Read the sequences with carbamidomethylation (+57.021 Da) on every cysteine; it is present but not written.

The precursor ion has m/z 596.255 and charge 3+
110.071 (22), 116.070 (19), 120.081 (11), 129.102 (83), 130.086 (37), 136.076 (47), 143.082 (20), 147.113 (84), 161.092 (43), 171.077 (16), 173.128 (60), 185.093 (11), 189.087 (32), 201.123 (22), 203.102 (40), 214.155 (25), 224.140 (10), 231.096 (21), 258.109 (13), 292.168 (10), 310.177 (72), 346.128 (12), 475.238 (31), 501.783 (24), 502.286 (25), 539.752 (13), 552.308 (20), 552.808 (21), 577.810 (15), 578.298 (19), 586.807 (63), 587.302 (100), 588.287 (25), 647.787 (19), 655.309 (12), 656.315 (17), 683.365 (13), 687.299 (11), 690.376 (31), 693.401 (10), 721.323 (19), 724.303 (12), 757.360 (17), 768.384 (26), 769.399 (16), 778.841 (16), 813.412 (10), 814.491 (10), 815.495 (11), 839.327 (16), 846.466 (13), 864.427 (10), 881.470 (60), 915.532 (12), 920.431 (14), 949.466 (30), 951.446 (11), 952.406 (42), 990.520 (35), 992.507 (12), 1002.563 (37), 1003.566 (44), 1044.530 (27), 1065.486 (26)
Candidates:
#1 TEDFTDSAYTSHEQR (99%)
Modifications: none | Bonds covered: 7 of 14 | Precursor neutral mass: 1785.743 Da
Peak labels: 656.315 y5, 757.360 y6, 920.431 y7, 539.752 y9++, 647.787 y11++, 721.323 y12++, 778.841 y13++, 231.096 b2, 346.128 b3, 203.102 a2, 110.071 imm(H), 120.081 imm(F), 136.076 imm(Y)

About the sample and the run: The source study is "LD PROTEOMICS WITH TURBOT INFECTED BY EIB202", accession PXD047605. Sample origin: Scophthalmus maximus. Recorded for this sample: material: liver lipid droplets; time: 48 hours post-injection; treatment: PBS injection (control). The enzyme used for digestion was trypsin. Instrument = Q Exactive HF; fragmentation = HCD.